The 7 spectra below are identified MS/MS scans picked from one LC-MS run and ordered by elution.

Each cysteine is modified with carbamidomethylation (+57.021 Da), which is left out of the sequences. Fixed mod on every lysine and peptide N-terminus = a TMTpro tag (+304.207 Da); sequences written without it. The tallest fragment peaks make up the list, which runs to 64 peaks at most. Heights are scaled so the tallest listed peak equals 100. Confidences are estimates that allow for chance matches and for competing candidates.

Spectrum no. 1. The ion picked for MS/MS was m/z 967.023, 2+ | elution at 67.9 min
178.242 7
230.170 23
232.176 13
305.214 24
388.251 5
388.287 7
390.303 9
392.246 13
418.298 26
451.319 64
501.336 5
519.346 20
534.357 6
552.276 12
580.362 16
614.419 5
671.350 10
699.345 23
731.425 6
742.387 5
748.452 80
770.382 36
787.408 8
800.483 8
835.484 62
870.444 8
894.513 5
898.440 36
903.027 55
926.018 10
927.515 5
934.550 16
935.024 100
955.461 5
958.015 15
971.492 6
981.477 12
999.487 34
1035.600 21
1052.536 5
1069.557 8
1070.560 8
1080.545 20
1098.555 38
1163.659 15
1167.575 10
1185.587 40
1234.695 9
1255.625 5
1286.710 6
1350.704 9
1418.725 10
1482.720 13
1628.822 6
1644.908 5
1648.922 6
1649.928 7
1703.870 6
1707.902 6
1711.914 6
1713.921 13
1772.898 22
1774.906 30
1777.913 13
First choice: SCFAQTVSPAEK (confidence 99%)
Ions assigned: y4 (748.452), y1 (451.319), y5 (835.484), b8 (1185.587), b7 (1098.555), b5 (898.440), b4 (770.382), b6 (999.487), cleaved tag (305.214), b3 (699.345), y7 (1035.600), b7-18 (1080.545), y2 (580.362), y6 (934.550), y8 (1163.659), precursor-18^2+ (958.015), b11 (1482.720), b1 (392.246), b6-18 (981.477), b2 (552.276), b8-18 (1167.575), a3 (671.350), y9 (1234.695), a7 (1070.560), a5 (870.444), a6 (971.492), y4-17 (731.425), a4 (742.387)

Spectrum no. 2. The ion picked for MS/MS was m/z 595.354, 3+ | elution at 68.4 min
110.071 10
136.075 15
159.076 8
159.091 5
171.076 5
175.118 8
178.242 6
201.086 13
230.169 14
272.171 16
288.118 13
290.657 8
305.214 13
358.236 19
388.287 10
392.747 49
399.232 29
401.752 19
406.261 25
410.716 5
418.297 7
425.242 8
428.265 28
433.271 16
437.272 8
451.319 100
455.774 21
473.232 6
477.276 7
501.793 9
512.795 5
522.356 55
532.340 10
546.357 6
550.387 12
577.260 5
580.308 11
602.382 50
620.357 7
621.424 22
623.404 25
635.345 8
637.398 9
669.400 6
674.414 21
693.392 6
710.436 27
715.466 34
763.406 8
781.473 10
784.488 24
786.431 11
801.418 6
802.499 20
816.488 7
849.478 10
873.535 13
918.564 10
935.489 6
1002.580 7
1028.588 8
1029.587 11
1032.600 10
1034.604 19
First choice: TPVLSAEASTAK as its M+1 isotope (confidence 99%)
Ions assigned: y1 (451.319), y2 (522.356), b3 (602.382), b4 (715.466), y4 (710.436), y3 (623.404), b1 (406.261), b5-18 (784.488), b5 (802.499), int. SAE (288.118), cleaved tag (305.214), b6 (873.535), y5 (781.473), b7 (1002.580)

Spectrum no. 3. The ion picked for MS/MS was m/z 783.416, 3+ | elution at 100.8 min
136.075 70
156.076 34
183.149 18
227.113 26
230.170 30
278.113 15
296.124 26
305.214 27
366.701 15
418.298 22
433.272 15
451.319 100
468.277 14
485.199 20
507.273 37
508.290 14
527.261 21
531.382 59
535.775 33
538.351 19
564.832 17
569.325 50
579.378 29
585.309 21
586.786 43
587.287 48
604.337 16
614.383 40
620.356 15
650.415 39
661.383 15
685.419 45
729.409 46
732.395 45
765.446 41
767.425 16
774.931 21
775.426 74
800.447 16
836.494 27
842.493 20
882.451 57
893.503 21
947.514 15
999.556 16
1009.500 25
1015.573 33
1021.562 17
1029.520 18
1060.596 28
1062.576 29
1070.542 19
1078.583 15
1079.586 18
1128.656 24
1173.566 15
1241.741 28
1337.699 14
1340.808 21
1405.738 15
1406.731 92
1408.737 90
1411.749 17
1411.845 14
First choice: GAGNQYNYIGYLDYK as its M+1 isotope (confidence 99%)
Ions assigned: y1 (451.319), imm Y (136.075), y3 (729.409), b5 (732.395), y2 (614.383), y6 (1062.576), cleaved tag (305.214), b7 (1009.500), y4 (842.493), b4 (604.337), b2 (433.272)

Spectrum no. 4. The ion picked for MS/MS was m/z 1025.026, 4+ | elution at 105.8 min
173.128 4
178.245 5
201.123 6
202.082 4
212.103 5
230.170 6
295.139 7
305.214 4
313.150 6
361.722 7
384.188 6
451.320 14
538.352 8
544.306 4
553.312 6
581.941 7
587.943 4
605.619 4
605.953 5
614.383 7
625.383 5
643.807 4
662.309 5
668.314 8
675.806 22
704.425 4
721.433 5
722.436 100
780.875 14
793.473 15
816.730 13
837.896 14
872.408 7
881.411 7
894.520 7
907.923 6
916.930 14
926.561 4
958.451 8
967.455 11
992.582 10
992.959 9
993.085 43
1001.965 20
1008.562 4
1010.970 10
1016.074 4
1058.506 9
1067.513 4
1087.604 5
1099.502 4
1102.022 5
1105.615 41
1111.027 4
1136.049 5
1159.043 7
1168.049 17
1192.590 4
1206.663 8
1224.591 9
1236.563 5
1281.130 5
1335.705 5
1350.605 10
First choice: EQFM(ox)ENHNPINSATSISNIISIETPNTAPSSK as its M+1 isotope (confidence 99%)
Ions assigned: y4 (722.436), y8 (1105.615), b8^2+ (675.806), b15-18^2+ (1001.965), b18^2+ (1168.049), y5 (793.473), b10^2+ (780.875), y1 (451.320), b13^2+ (916.930), b11^2+ (837.896), b14^2+ (967.455), b8 (1350.605), b15^2+ (1010.970), b19^2+ (1224.591), b16-18^2+ (1058.506), y9 (1206.663), y2 (538.352), b14-18^2+ (958.451), y6 (894.520), b12-18^2+ (872.408), int. TPN-18 (295.139), y4^2+ (361.722), b12^2+ (881.411), b18-18^2+ (1159.043), y8^2+ (553.312), int. TPN (313.150), b13-18^2+ (907.923), int. SI (201.123), int. PNTA (384.188), b17-18^2+ (1102.022), y3 (625.383), int. NP (212.103), b20^2+ (1281.130), b7 (1236.563), y10 (1335.705), y8-18 (1087.604), b16^2+ (1067.513), cleaved tag (305.214), b17^2+ (1111.027), int. SI-28 (173.128), b6 (1099.502), b2-18 (544.306), int. NS (202.082), y7 (1008.562), y4-18 (704.425)

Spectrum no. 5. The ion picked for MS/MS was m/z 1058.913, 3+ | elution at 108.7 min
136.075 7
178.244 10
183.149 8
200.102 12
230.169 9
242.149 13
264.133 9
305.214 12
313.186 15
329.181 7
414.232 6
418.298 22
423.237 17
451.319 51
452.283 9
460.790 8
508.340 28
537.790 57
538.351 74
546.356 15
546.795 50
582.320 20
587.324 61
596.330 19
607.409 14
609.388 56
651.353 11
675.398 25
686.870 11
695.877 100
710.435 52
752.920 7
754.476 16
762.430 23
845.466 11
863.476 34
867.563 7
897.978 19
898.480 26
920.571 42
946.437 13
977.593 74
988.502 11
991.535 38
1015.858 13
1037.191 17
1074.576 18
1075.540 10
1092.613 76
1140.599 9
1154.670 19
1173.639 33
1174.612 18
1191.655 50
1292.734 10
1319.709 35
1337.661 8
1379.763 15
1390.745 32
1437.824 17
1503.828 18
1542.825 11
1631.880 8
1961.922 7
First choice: LQESTQTVQALQYSTVDGPLTASK as its M+1 isotope (confidence 99%)
Ions assigned: y8 (1092.613), y2 (538.351), y7 (977.593), y3 (609.388), y4 (710.435), y1 (451.319), b8 (1191.655), y6 (920.571), b6 (991.535), b9 (1319.709), b5 (863.476), b8-18 (1173.639), b10 (1390.745), b3 (675.398), b4 (762.430), b1 (418.298), b7-18 (1074.576), b11 (1503.828), y11 (1379.763), int. QAL (313.186), b2 (546.356), int. LQ (242.149), cleaved tag (305.214), int. QA (200.102), b5-18 (845.466), y12 (1542.825), y10 (1292.734), b12 (1631.880), y6^2+ (460.790), imm Y (136.075), int. QTV (329.181)

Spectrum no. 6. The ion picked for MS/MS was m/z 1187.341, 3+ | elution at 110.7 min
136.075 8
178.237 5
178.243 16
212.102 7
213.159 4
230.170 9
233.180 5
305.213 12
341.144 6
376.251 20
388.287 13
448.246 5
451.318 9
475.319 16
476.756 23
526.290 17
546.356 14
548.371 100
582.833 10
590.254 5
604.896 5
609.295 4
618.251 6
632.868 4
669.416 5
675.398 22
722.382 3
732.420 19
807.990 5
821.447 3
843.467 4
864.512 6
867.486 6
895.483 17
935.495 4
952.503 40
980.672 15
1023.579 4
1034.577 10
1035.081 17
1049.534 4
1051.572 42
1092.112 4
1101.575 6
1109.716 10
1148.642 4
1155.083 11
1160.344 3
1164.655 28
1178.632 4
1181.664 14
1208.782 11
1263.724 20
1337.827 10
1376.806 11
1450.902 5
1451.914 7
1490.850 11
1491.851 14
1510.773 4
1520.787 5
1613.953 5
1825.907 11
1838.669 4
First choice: AVAEGYGVIVLNPNENYIEVEKPK as its M+2 isotope (confidence 98%)
Ions assigned: y2 (548.371), b8 (1051.572), b7 (952.503), b9 (1164.655), b4 (675.398), b10 (1263.724), b1 (376.251), b5 (732.420), b6 (895.483), y12^2+ isotope (1035.081), b2 (475.319), y3 (980.672), b12 isotope (1491.851), b3 (546.356), cleaved tag (305.213), b12 (1490.850), y5 (1208.782), b11 (1376.806), y4 (1109.716), y12^2+ (1034.577), y6 (1337.827), y1 (451.318), imm Y (136.075), int. NP (212.102), y7 isotope (1451.914), int. PNENY (618.251), int. PNE (341.144), y9^2+ (864.512), a6 (867.486), y6^2+ (669.416), y7 (1450.902), y5^2+ (604.896), int. VI (213.159), a8 (1023.579)

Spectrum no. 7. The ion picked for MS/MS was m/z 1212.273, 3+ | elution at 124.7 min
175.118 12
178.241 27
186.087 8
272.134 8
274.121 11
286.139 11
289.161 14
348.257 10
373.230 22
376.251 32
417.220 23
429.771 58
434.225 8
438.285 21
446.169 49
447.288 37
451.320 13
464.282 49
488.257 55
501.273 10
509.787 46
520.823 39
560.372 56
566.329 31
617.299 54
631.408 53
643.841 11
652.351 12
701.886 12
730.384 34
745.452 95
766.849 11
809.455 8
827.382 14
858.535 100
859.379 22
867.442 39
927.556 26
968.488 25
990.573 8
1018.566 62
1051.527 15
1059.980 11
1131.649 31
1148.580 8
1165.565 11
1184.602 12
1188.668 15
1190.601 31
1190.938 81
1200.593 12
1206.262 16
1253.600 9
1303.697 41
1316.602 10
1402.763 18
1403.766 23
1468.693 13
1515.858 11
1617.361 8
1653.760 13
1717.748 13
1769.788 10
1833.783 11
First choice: AALANLCIGDVITAIDGENTSNM(ox)THLEAQNR as its M+2 isotope (confidence 99%)
Ions assigned: b6 (858.535), b5 (745.452), b7 (1018.566), b3 (560.372), y4 (488.257), y5 (617.299), b4 (631.408), int. CIGD (446.169), b10 (1303.697), y7 (867.442), b2 (447.288), y6 (730.384), b1 (376.251), b8 (1131.649), y8 (968.488), b11 isotope (1403.766), y3 (417.220), y15^2+ (859.379), b11 (1402.763), y9-64 (1051.527), b9 (1188.668), y15-64^2+ (827.382), y2 (289.161), y15 (1717.748), y15-64 (1653.760), y1 (175.118), y21^2+ (1165.565), int. IGD (286.139), b12 (1515.858), int. LC (274.121), a1 (348.257), y11 (1316.602), a7 (990.573), int. AN (186.087), y7^2+ (434.225), y2-17 (272.134)

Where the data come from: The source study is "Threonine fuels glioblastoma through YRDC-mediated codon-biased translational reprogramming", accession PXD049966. Origin (species): Homo sapiens. The study asks how threonine and the tRNA t6A-modifying enzyme YRDC support elevated translation in glioblastoma stem cells. Proteomes of patient-derived glioblastoma stem cells grown in control or threonine-altered medium were compared using multiplexed TMTpro labelling. Proteolysis was carried out with trypsin. Fragmentation by HCD; spectra measured on Orbitrap Fusion Lumos.